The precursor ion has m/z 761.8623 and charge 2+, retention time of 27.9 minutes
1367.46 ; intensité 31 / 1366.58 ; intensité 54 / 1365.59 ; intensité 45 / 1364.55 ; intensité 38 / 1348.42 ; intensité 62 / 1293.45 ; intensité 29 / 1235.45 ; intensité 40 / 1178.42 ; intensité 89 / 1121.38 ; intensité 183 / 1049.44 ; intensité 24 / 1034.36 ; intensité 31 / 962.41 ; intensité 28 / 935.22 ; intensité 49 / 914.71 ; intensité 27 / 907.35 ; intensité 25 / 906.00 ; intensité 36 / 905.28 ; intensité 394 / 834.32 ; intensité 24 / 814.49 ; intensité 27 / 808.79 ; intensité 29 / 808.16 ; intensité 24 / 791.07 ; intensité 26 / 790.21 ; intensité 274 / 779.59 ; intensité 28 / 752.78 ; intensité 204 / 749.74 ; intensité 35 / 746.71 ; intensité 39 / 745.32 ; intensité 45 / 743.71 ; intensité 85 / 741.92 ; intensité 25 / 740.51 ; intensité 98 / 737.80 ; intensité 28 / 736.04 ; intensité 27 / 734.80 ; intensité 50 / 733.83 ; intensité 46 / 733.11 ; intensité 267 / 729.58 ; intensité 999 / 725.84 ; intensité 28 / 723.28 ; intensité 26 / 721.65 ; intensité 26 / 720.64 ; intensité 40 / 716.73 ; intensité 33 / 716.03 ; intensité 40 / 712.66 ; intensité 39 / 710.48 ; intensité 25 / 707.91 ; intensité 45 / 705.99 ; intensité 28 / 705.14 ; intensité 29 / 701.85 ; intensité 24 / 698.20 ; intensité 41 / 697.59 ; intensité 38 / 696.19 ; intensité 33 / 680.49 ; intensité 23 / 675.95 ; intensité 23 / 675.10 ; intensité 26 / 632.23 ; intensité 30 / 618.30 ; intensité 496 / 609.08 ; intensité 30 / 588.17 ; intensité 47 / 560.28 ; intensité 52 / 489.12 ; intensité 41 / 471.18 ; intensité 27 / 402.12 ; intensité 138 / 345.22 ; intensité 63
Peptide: [TMT6plex]-GDSVSDN[Deamidated]GSEGLR
Match confidence: 99%
Alternatives: nothing close
Mods: a TMT 6/10/11-plex tag on the N-terminus and deamidation on N7; Molecular formula: C57[13C]4H100N17[15N]O27; Mass error: -0.6 ppm; Matched intensity: 50%; Bond coverage: 10 of 12; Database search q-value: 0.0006; Protein's organism: Sus scrofa; Observed mass: 1521.710 Da; Residues whose order the peaks leave open: G1-D2, S5-D6
Assigned peaks: 345.22 y3, 618.30 y6, 733.11 y7, 935.22 y9, 1034.36 y10, 1121.38 y11, 402.12 b2, 489.12 b3, 588.17 b4, 790.21 b6, 905.28 b7, 962.41 b8, 1049.44 b9, 1178.42 b10, 1235.45 b11, 1348.42 b12, 471.18 b3-H2O, 560.28 a4, 752.78 parent-H2O++, 791.07 b6 isotope

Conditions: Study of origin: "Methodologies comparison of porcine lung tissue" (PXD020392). Material from Sus scrofa domesticus was analysed. Recorded for this sample: material: lung tissue; tmt mix: control and hydrogen sulfide inhalation lung samples; fraction: fraction 4. Proteins were cut into peptides with trypsin. The mass spectrometer used was Orbitrap Fusion Lumos, with CID as the fragmentation method. Fragments were measured at unit resolution, so match them within 0.5 m/z.